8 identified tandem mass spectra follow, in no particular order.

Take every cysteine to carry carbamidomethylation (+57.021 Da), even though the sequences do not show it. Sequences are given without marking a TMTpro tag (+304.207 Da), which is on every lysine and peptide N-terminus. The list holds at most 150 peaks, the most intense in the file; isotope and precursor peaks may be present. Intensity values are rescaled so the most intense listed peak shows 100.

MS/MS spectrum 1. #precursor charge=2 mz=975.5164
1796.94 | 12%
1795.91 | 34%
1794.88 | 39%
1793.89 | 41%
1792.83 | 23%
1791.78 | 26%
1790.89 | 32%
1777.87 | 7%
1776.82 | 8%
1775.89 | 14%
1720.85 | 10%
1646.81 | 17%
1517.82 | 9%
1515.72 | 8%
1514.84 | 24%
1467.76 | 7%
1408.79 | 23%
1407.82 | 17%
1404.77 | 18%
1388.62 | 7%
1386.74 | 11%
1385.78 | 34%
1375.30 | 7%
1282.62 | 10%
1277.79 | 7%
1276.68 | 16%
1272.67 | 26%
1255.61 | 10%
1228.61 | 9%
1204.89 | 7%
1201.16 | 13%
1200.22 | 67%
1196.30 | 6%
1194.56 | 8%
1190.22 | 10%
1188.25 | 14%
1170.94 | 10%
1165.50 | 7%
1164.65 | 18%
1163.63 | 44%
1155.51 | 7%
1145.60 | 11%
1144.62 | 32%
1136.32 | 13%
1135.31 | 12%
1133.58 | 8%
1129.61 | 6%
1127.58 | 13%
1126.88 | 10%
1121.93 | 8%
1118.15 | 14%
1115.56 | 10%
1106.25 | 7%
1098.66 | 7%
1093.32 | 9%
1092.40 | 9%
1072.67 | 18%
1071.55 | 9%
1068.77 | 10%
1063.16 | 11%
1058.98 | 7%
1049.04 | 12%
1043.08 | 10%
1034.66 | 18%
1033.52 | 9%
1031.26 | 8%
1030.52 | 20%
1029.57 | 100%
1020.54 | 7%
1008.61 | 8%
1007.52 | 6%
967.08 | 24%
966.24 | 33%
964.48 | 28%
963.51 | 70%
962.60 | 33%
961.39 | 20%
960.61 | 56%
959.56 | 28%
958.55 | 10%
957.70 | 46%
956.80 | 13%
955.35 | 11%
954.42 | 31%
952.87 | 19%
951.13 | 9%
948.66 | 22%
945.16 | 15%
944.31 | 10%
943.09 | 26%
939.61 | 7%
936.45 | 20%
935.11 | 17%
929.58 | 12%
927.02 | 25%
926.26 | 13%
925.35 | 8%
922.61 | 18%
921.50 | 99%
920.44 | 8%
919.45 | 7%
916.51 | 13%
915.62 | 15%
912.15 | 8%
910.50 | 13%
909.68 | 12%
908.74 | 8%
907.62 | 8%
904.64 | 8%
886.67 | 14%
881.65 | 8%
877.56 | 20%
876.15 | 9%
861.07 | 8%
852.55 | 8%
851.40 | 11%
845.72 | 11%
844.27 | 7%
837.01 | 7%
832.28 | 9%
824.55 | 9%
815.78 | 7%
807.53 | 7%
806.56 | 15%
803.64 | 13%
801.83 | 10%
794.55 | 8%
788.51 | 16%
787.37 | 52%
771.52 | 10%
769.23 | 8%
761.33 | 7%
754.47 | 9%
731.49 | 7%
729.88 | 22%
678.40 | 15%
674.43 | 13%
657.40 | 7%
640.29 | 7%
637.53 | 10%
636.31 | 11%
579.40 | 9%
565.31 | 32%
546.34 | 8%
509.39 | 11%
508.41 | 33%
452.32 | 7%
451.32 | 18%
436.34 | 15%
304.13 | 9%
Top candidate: MELQDLELQLEER (high)
Assignments: 304.13 y2 | 546.34 y4 | 674.43 y5 | 787.37 y6 | 916.51 y7 | 1029.57 y8 | 1144.62 y9 | 1272.67 y10 | 1385.78 y11 | 1514.84 y12 | 436.34 b1 | 565.31 b2 | 678.40 b3 | 806.56 b4 | 921.50 b5 | 1034.66 b6 | 1163.63 b7 | 1276.68 b8 | 1404.77 b9 | 1517.82 b10 | 1646.81 b11 | 1775.89 b12 | 657.40 y5-NH3 | 1127.58 y9-NH3 | 1255.61 y10-NH3 | 966.24 p-H2O++ | 807.53 b4 isotope | 922.61 b5 isotope | 1030.52 y8 isotope | 1164.65 b7 isotope | 1277.79 b8 isotope | 1515.72 y12 isotope | 1776.82 b12 isotope

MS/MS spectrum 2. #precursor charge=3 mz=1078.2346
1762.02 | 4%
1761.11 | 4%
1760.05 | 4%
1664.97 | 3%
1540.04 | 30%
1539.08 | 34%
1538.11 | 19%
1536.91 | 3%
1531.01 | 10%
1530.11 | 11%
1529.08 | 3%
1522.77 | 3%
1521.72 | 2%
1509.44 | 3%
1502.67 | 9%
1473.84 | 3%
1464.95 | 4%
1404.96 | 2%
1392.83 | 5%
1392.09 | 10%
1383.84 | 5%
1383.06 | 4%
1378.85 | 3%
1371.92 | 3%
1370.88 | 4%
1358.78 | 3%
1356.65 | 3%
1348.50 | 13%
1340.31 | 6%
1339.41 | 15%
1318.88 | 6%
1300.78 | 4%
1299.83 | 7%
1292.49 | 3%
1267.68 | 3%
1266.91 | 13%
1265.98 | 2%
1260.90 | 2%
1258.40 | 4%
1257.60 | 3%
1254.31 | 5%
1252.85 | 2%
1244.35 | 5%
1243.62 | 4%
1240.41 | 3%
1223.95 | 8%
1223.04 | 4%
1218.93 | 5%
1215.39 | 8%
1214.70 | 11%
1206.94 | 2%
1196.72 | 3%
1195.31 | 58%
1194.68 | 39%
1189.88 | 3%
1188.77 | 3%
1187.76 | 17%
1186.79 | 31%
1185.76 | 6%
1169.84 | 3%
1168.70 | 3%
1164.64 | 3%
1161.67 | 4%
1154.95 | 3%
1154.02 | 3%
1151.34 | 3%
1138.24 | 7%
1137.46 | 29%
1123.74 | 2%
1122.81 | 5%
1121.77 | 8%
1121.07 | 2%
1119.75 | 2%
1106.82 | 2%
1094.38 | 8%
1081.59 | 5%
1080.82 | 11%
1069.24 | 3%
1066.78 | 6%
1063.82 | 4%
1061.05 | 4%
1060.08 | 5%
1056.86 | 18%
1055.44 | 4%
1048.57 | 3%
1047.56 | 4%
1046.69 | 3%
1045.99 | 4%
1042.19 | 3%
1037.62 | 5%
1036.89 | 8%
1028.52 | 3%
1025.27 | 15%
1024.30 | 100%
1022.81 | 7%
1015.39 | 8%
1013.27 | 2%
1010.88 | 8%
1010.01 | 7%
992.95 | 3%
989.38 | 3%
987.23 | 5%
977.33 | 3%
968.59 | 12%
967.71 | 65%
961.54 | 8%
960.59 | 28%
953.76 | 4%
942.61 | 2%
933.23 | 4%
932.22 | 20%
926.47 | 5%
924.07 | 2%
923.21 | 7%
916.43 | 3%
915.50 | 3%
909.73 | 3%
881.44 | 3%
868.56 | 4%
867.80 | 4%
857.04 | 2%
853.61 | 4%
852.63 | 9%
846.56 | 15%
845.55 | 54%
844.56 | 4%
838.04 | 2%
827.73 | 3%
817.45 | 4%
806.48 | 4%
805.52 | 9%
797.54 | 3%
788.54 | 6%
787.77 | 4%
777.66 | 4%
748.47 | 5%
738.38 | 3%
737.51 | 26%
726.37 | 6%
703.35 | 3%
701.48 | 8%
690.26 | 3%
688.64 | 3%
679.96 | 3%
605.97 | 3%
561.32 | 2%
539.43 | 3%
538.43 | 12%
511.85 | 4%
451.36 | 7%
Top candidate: YEEAEKDCTQAILLDGSYSK (high)
Assignments: 451.36 y1 | 538.43 y2 | 701.48 y3 | 788.54 y4 | 845.55 y5 | 960.59 y6 | 1186.79 y8 | 1299.83 y9 | 1370.88 y10 | 1760.05 y13 | 726.37 b3 | 797.54 b4 | 926.47 b5 | 1358.78 b6 | 1473.84 b7 | 737.51 b7++ | 932.22 b10++ | 967.71 b11++ | 1024.30 b12++ | 1080.82 b13++ | 1137.46 b14++ | 1194.68 b15++ | 1266.91 b17++ | 1348.50 b18++ | 1392.09 b19++ | 1339.41 b18-H2O++ | 539.43 y2 isotope | 846.56 y5 isotope | 961.54 y6 isotope | 1187.76 y8 isotope | 1300.78 y9 isotope | 1371.92 y10 isotope | 1761.11 y13 isotope

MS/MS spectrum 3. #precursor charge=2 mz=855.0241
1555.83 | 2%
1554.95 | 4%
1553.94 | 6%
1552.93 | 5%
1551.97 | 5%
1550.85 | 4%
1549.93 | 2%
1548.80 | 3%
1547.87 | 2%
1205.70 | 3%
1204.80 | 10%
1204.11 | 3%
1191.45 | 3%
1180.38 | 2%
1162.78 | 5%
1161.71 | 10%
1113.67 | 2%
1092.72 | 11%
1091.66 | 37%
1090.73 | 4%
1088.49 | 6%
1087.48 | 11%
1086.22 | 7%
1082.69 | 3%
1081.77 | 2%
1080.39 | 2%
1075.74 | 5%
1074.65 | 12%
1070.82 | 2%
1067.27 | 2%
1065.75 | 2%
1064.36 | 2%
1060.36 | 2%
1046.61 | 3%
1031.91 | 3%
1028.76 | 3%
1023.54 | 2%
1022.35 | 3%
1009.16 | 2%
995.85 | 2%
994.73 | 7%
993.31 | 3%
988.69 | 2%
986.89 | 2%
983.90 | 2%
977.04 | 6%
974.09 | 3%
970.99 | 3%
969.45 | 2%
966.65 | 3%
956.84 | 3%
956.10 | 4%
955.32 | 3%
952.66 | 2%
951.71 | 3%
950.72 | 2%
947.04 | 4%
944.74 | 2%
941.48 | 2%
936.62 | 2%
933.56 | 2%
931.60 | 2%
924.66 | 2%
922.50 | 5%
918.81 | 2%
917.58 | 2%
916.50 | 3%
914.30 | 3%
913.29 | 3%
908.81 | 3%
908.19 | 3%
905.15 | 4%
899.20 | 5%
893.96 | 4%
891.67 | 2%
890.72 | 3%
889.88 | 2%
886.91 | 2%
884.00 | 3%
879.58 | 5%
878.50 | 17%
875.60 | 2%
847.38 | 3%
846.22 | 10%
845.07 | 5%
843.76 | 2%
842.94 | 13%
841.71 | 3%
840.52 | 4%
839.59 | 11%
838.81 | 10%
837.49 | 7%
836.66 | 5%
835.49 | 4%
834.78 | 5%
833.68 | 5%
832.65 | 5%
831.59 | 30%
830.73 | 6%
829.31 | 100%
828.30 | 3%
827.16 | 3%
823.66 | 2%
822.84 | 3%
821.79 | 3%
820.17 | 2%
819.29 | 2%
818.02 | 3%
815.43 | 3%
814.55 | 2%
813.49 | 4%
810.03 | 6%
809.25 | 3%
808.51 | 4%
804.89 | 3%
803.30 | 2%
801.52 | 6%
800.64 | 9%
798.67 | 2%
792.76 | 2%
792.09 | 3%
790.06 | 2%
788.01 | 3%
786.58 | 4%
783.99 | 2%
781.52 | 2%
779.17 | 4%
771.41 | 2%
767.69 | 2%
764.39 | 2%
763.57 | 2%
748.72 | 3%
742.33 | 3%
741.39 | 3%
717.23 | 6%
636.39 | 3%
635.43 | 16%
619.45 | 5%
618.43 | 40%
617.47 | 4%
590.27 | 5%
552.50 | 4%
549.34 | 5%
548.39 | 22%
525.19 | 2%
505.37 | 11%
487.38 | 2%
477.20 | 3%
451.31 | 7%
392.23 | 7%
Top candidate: SILPYPVSPK (high)
Assignments: 451.31 y1 | 548.39 y2 | 635.43 y3 | 831.59 y5 | 1091.66 y7 | 1204.80 y8 | 392.23 b1 | 505.37 b2 | 618.43 b3 | 878.50 b5 | 1074.65 b7 | 1161.71 b8 | 813.49 y5-H2O | 487.38 b2-H2O | 846.22 p-H2O++ | 549.34 y2 isotope | 619.45 b3 isotope | 636.39 y3 isotope | 832.65 y5 isotope | 879.58 b5 isotope | 1075.74 b7 isotope | 1092.72 y7 isotope | 1162.78 b8 isotope | 1205.70 y8 isotope

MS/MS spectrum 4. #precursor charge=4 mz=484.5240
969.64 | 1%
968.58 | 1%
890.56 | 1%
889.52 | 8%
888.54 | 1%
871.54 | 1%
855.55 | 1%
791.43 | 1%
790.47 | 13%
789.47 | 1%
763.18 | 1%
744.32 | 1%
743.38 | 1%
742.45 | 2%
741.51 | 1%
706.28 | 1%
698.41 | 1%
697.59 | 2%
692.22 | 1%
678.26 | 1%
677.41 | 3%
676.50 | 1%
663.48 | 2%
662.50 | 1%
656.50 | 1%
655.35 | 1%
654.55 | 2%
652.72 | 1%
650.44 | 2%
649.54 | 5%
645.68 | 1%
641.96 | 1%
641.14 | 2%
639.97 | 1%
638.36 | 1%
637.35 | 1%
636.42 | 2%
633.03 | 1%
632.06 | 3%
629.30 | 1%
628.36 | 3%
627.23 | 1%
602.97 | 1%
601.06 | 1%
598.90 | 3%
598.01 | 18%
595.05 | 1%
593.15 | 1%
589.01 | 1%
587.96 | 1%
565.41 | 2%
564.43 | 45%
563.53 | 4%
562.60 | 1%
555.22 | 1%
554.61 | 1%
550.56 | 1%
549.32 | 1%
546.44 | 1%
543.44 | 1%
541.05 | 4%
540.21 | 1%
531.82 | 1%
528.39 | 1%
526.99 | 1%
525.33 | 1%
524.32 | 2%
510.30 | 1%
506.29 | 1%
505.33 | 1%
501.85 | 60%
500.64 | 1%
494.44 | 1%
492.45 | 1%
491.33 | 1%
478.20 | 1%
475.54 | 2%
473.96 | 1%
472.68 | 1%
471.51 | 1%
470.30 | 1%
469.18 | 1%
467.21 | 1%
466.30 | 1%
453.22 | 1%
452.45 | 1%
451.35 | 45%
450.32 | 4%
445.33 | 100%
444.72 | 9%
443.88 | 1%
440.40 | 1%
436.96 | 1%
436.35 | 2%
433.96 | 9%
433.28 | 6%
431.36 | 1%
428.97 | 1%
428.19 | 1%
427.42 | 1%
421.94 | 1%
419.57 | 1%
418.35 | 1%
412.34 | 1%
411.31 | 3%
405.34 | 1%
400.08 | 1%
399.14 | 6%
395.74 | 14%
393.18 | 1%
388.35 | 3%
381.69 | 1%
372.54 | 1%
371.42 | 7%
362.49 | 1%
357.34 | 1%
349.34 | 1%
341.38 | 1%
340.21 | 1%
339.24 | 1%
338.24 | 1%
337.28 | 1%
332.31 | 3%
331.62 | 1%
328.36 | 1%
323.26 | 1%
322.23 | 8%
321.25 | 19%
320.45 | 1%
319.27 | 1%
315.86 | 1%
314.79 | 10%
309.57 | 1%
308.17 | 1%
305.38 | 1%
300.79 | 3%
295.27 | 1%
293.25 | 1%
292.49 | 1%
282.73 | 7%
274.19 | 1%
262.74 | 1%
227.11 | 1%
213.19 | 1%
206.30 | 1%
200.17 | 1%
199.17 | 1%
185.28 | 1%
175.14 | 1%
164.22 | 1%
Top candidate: EGHLPEILSMIHVR (fairly high)
Assignments: 411.31 y3 | 742.45 y6 | 598.01 y10++ | 399.14 y10+++ | 654.55 y11++ | 433.96 b1 | 628.36 b3 | 314.79 b3++ | 412.34 y3 isotope | 629.30 b3 isotope | 743.38 y6 isotope

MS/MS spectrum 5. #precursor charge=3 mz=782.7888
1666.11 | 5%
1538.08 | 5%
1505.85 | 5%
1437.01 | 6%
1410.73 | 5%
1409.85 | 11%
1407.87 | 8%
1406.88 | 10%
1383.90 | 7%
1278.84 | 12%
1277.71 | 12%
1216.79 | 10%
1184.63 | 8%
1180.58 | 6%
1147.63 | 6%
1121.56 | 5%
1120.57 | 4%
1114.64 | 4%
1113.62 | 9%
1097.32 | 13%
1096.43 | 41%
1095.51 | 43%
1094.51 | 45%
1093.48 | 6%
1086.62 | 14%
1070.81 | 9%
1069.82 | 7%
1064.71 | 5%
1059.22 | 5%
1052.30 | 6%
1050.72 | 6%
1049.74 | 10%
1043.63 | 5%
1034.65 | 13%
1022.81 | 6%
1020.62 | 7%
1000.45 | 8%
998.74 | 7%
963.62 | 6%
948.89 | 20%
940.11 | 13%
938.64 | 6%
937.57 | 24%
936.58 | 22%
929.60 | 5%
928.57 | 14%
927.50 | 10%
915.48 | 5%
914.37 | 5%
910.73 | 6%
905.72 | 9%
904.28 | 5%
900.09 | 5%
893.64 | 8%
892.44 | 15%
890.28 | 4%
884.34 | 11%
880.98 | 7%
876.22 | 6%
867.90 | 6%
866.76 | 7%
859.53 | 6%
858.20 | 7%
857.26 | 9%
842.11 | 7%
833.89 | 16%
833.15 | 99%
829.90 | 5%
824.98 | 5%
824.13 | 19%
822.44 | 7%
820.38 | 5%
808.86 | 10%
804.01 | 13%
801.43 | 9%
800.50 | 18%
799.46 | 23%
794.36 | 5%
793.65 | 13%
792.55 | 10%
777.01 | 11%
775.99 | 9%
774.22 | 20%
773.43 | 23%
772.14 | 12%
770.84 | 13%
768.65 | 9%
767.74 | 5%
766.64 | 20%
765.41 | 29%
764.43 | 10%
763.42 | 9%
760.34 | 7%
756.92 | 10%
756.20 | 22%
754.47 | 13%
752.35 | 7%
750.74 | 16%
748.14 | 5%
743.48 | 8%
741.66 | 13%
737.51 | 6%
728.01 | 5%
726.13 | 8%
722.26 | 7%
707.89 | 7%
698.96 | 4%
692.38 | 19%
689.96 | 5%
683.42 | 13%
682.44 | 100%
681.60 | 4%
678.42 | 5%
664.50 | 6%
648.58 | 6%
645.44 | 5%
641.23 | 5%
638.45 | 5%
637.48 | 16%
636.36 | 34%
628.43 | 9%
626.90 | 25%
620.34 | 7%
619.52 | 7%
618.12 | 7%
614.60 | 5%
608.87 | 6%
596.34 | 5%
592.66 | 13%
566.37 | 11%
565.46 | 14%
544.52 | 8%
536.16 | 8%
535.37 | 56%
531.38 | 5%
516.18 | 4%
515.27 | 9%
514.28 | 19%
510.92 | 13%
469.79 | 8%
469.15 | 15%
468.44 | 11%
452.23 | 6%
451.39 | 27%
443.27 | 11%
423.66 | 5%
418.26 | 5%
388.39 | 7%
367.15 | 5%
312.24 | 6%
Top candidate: YVDPLAGAADGKEK (high)
Assignments: 451.39 y1 | 1069.82 y4 | 535.37 y4++ | 1184.63 y5 | 628.43 y6++ | 443.27 y7+++ | 1383.90 y8 | 692.38 y8++ | 728.01 y9++ | 833.15 y11++ | 468.44 b1 | 682.44 b3 | 892.44 b5 | 963.62 b6 | 1020.62 b7 | 510.92 b7++ | 1277.71 b10 | 884.34 b12++ | 948.89 b13++ | 777.01 p-H2O+++ | 452.23 y1 isotope | 683.42 b3 isotope | 893.64 b5 isotope

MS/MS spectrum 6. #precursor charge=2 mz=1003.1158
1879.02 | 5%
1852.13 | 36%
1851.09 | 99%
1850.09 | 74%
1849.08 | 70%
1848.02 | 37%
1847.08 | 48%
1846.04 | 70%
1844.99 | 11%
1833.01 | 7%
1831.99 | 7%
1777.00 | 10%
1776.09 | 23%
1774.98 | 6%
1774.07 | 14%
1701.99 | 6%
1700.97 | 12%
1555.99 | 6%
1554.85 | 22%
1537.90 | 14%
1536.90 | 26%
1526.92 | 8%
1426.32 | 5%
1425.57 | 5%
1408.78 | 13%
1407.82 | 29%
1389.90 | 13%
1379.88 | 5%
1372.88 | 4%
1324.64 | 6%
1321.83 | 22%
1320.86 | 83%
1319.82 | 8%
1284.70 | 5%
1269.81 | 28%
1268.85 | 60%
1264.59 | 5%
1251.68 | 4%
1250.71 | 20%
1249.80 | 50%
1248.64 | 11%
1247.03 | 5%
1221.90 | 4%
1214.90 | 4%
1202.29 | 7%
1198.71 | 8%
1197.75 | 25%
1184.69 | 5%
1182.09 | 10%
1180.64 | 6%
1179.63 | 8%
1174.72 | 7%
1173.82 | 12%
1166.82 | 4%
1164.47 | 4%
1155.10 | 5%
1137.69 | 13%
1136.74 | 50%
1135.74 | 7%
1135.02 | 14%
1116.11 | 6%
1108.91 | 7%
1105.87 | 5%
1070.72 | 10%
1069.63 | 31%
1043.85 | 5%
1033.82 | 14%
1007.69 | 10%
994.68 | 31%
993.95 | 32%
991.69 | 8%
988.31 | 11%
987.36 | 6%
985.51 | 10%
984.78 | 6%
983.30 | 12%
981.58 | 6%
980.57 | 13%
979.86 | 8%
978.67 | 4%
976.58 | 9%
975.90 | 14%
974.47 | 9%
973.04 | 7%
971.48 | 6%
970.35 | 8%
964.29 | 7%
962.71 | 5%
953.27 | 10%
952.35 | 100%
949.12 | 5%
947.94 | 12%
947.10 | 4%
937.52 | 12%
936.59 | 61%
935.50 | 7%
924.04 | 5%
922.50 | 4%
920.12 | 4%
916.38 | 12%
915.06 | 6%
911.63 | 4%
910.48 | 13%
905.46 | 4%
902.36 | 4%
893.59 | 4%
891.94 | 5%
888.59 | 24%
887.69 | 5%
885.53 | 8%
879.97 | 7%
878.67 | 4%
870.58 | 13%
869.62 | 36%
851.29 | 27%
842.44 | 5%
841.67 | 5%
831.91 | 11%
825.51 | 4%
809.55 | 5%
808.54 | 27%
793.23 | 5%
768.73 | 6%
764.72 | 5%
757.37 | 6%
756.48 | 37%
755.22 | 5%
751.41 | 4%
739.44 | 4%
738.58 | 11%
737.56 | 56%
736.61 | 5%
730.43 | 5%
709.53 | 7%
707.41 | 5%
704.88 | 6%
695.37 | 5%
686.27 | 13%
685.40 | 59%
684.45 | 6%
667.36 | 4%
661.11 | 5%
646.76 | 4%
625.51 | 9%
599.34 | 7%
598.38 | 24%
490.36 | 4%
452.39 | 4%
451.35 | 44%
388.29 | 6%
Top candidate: KAQAELASFK (high)
Assignments: 451.35 y1 | 598.38 y2 | 685.40 y3 | 756.48 y4 | 869.62 y5 | 1069.63 y7 | 1197.75 y8 | 1268.85 y9 | 737.56 b1 | 808.54 b2 | 936.59 b3 | 1007.69 b4 | 1136.74 b5 | 1249.80 b6 | 625.51 b6++ | 1320.86 b7 | 1407.82 b8 | 1554.85 b9 | 667.36 y3-H2O | 980.57 y6-H2O | 1389.90 b8-H2O | 1536.90 b9-H2O | 709.53 a1 | 1379.88 a8 | 1526.92 a9 | 993.95 p-H2O++ | 452.39 y1 isotope | 686.27 y3 isotope | 738.58 b1 isotope | 757.37 y4 isotope | 809.55 b2 isotope | 870.58 y5 isotope | 937.52 b3 isotope | 1070.72 y7 isotope | 1137.69 b5 isotope | 1198.71 y8 isotope | 1269.81 y9 isotope | 1321.83 b7 isotope | 1408.78 b8 isotope | 1555.99 b9 isotope

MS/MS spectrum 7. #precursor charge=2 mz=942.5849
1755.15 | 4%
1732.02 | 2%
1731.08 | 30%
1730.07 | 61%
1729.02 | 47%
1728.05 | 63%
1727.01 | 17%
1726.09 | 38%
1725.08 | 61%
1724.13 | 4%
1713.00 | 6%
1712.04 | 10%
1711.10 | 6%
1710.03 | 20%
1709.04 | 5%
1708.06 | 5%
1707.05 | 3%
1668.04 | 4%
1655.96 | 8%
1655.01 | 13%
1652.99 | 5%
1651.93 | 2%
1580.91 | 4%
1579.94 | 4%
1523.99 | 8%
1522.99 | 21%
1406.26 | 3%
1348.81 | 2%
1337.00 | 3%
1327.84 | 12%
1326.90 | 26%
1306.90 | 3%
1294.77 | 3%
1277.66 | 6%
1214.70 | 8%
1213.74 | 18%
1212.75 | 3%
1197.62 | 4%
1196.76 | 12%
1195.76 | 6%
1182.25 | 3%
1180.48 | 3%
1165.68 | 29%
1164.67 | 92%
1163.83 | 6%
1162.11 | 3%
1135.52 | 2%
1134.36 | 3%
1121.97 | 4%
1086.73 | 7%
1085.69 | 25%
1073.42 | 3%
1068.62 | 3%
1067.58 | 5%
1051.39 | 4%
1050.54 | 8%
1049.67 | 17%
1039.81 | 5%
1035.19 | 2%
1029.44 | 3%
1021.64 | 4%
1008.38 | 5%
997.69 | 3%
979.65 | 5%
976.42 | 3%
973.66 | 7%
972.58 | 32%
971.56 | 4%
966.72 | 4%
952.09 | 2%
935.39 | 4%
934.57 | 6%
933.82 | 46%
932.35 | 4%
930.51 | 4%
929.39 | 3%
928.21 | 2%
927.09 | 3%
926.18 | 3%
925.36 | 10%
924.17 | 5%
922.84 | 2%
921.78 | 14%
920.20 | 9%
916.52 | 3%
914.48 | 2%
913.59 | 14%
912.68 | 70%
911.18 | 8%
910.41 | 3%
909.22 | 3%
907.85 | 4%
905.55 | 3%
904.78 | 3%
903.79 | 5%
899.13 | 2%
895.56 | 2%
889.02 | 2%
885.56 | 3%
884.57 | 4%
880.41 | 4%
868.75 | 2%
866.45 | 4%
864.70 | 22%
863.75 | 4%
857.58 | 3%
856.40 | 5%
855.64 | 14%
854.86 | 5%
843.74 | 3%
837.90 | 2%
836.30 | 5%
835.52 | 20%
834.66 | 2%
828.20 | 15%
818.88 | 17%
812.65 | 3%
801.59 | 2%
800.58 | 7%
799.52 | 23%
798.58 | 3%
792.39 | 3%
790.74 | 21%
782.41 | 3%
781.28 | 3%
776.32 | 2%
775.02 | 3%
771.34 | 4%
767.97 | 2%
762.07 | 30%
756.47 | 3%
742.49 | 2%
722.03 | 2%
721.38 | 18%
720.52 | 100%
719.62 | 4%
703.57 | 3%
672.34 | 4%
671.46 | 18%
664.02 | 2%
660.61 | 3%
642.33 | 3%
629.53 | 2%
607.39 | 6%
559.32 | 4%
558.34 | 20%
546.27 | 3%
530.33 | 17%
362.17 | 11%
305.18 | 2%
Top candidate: GPVLQLHDLKR (high)
Assignments: 607.39 y2 | 720.52 y3 | 835.52 y4 | 972.58 y5 | 1085.69 y6 | 1213.74 y7 | 1326.90 y8 | 1522.99 y10 | 762.07 y10++ | 362.17 b1 | 558.34 b3 | 671.46 b4 | 799.52 b5 | 912.68 b6 | 1049.67 b7 | 1164.67 b8 | 1277.66 b9 | 1710.03 b10 | 855.64 b10++ | 1195.76 y7-H2O | 1196.76 y7-NH3 | 782.41 b5-NH3 | 895.56 b6-NH3 | 530.33 a3 | 884.57 a6 | 1021.64 a7 | 933.82 p-H2O++ | 559.32 b3 isotope | 672.34 b4 isotope | 721.38 y3 isotope | 800.58 b5 isotope | 913.59 b6 isotope | 973.66 y5 isotope | 1050.54 b7 isotope | 1086.73 y6 isotope | 1165.68 b8 isotope | 1197.62 y7-NH3 isotope | 1214.70 y7 isotope | 1327.84 y8 isotope | 1523.99 y10 isotope | 1711.10 b10 isotope

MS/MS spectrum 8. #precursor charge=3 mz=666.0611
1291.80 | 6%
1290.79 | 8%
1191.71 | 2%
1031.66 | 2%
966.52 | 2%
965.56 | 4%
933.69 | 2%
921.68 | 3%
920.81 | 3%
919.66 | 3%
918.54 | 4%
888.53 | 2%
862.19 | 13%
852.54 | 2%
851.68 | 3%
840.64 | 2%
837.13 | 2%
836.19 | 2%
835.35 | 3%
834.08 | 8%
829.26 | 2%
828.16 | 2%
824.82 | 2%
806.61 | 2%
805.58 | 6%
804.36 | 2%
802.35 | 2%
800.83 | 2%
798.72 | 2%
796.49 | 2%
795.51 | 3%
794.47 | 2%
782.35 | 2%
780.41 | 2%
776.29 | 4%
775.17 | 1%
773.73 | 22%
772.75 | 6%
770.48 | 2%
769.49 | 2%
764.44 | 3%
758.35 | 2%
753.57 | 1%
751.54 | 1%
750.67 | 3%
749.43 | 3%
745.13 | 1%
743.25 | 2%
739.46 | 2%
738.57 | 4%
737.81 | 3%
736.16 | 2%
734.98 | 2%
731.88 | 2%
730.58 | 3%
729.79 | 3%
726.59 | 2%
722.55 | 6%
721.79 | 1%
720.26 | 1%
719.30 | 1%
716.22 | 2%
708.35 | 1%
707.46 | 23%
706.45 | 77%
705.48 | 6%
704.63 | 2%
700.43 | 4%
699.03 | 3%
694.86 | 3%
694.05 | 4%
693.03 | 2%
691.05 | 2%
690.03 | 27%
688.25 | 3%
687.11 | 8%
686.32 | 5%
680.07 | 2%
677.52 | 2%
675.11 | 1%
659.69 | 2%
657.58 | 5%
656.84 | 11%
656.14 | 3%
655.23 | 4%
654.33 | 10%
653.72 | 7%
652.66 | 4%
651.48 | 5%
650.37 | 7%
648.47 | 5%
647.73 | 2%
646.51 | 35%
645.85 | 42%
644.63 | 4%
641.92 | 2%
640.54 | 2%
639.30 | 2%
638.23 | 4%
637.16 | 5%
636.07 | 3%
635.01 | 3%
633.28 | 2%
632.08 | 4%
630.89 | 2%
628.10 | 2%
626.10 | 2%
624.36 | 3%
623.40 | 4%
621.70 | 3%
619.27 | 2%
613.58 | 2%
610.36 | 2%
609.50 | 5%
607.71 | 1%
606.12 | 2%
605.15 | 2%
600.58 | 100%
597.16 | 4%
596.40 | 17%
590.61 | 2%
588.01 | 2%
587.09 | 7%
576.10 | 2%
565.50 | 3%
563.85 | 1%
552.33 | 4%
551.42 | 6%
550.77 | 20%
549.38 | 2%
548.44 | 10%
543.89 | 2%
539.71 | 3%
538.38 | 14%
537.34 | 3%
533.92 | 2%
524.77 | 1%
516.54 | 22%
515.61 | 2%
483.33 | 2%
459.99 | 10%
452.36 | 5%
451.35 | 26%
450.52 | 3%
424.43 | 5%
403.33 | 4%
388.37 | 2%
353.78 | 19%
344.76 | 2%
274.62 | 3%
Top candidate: TALSVAALCVPASK (high)
Assignments: 451.35 y1 | 538.38 y2 | 609.50 y3 | 706.45 y4 | 353.78 y4++ | 805.58 y5 | 965.56 y6 | 918.54 b7 | 459.99 b7++ | 1031.66 b8 | 516.54 b8++ | 596.40 b9++ | 1290.79 b10 | 645.85 b10++ | 773.73 b13++ | 452.36 y1 isotope | 610.36 y3 isotope | 707.46 y4 isotope | 806.61 y5 isotope | 919.66 b7 isotope | 966.52 y6 isotope | 1291.80 b10 isotope

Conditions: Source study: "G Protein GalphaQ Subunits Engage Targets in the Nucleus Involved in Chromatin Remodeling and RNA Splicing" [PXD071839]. Organism: Homo sapiens. Sample details: strain: HEK293A; material: cells; extract: streptavidin pulldown of biotinylated proteins; multiplexed conditions: Galphaq(Q209L)-TurboID, Galphaq(wild type)-TurboID, TurboID-CaaX control. Protein digestion was performed with trypsin. The fragmentation method was CID, and the measurements were made on Orbitrap Fusion. Expect fragment mass errors of up to 0.5 m/z.